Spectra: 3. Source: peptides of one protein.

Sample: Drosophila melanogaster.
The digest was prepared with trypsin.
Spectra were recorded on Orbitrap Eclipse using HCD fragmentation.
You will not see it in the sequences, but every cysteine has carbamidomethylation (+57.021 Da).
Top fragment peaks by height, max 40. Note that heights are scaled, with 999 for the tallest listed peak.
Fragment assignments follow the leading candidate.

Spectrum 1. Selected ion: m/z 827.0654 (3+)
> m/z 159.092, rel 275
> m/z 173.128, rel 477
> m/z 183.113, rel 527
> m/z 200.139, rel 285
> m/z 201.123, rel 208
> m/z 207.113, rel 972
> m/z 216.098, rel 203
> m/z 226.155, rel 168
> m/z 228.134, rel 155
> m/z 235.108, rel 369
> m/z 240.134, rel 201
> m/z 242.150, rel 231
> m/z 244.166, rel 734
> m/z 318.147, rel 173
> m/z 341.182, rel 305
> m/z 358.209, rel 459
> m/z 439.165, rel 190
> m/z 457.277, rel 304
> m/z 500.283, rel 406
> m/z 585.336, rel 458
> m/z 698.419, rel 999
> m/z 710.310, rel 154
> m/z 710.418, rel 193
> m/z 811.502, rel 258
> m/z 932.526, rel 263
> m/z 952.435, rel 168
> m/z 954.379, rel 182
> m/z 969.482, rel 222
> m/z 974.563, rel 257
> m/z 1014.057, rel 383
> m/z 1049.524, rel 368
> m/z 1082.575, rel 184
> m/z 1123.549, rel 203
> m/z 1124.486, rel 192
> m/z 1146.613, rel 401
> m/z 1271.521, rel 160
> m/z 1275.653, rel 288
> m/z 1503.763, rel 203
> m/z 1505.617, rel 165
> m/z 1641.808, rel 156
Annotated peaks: 200.139 internal QV-28; 207.113 a2; 226.155 y2-18; 228.134 internal QV; 235.108 b2; 242.150 internal LQ; 244.166 y2; 318.147 b3-64; 341.182 y3-17; 358.209 y3; 439.165 b4; 457.277 y4; 585.336 y5; 698.419 y6; 811.502 y7; 974.563 y8; 1049.524 y19^2+; 1146.613 y10; 1275.653 y11; 1503.763 y13; 1505.617 b14
Shortlist: {"AYM(ox)GIDTAHDLEGDYILQVNPK": 0.99}

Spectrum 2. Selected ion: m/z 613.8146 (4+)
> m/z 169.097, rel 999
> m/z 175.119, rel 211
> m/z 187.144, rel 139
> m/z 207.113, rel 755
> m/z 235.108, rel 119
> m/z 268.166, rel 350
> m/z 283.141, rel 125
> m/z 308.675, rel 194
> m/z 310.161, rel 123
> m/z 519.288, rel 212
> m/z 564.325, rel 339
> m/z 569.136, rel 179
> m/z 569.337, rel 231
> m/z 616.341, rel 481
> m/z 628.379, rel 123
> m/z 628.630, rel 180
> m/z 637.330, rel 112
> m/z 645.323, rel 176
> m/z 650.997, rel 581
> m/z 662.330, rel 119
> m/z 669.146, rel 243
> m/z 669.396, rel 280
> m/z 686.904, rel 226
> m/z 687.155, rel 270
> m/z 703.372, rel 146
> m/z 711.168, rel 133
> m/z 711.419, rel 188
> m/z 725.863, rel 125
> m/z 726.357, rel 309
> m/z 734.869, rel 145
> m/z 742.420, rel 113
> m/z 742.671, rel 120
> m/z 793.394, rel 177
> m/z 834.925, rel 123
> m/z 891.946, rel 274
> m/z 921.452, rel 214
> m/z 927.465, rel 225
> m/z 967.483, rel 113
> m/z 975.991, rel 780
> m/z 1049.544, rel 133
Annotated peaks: 169.097 internal PA; 175.119 y1; 207.113 a2; 235.108 b2; 268.166 internal PAV; 283.141 internal PAN; 564.325 y5; 650.997 y17^3+; 662.330 y6-17; 725.863 y12-18^2+; 726.357 y12-17^2+; 734.869 y12^2+; 793.394 y7; 834.925 y14^2+; 891.946 y15^2+; 921.452 y8; 927.465 y16^2+; 967.483 b10-17; 975.991 y17^2+; 1049.544 y9
Shortlist: {"SFPAVPANSLQQYKQNDGFGKR": 0.99}

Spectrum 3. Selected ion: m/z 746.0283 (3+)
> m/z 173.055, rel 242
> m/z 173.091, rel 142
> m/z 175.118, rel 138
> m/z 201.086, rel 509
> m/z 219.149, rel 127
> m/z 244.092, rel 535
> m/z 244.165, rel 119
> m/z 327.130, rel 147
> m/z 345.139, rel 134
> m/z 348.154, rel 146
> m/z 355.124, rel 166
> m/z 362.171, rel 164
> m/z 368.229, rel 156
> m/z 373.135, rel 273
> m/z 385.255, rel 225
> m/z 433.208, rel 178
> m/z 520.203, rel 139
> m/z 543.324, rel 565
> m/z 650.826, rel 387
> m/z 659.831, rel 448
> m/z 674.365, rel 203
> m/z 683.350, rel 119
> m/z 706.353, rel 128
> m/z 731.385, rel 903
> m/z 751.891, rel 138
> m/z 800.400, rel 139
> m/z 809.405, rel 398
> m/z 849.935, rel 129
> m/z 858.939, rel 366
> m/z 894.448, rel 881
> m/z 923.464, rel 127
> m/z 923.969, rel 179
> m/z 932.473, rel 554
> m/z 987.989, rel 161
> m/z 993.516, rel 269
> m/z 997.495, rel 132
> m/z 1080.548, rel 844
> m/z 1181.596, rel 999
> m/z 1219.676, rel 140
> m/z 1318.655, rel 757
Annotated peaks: 173.055 b2; 173.091 internal AE-28; 175.118 y1; 201.086 internal AE; 244.092 b3; 345.139 a4; 348.154 internal AEF; 355.124 b4-18; 362.171 internal FVD; 368.229 y3-17; 373.135 b4; 385.255 y3; 433.208 internal FVDA; 520.203 b5; 543.324 y5; 650.826 y12-18^2+; 659.831 y12^2+; 674.365 y6; 731.385 y7; 751.891 y14^2+; 800.400 y15-18^2+; 809.405 y15^2+; 849.935 y16-18^2+; 858.939 y16^2+; 894.448 y8; 923.464 y17-18^2+; 923.969 y17-18^2+ isotope; 932.473 y17^2+; 987.989 y18-18^2+; 993.516 y9; 1080.548 y10; 1181.596 y11; 1318.655 y12
Shortlist: {"GDAEFVDAIHTSVYGMGTPIR": 0.99}

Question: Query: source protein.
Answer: Vitellogenin-1 (Yp1, P02843).

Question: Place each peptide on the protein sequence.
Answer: GDAEFVDAIHTSVYGMGTPIR (301-321), SFPAVPANSLQQYKQNDGFGKR (364-385), AYMGIDTAHDLEGDYILQVNPK (386-407).

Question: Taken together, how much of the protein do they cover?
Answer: Residue count: 65 covered of 439 total (15%).